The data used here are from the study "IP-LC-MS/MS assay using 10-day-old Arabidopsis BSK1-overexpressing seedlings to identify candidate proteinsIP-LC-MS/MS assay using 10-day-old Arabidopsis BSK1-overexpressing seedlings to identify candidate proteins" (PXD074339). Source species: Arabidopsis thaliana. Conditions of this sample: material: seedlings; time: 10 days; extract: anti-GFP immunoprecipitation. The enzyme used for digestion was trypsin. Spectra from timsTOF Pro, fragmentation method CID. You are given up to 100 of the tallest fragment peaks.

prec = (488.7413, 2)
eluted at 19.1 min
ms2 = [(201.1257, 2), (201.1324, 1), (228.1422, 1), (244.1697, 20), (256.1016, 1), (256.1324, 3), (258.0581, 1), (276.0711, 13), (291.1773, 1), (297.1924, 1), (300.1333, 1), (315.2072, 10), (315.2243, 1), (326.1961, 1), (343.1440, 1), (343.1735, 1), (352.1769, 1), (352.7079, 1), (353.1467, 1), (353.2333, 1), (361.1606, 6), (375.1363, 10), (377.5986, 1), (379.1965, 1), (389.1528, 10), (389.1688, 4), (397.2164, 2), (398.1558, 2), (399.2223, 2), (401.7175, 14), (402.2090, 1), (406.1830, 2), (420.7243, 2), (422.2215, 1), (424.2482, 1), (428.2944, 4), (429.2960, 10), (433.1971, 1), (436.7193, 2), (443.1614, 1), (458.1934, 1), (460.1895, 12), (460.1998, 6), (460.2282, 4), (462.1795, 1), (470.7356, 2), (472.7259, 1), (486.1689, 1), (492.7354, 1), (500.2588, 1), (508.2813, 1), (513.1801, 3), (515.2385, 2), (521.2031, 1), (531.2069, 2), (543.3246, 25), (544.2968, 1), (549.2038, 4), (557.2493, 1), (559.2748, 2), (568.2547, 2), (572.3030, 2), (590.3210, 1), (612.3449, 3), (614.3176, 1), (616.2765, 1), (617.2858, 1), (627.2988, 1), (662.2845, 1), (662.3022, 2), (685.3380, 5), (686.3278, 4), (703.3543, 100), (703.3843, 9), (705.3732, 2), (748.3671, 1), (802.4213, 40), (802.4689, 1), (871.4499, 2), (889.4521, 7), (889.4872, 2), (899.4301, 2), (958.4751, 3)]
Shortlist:
1. SSVC(cam)DIAPK	very strong
Elemental formula: C40H69N11O15S
Calculated mass: 975.4695 Da
Share of listed intensity explained: 71%
Matched peaks: {"244.1697": "y2", "315.2072": "y3", "428.2944": "y4", "543.3246": "y5", "703.3543": "y6", "352.1769": "y6^2", "802.4213": "y7", "401.7175": "y7^2", "889.4521": "y8", "549.2038": "b5", "662.2845": "b6", "685.3380": "y6-18", "686.3278": "y6-17", "343.1735": "y6-18^2", "871.4499": "y8-18", "436.7193": "y8-17^2", "256.1324": "b3-18", "276.0711": "internal C(cam)D", "375.1363": "internal VC(cam)D", "389.1528": "internal C(cam)DI", "397.2164": "internal DIAP", "460.1895": "internal C(cam)DIA"}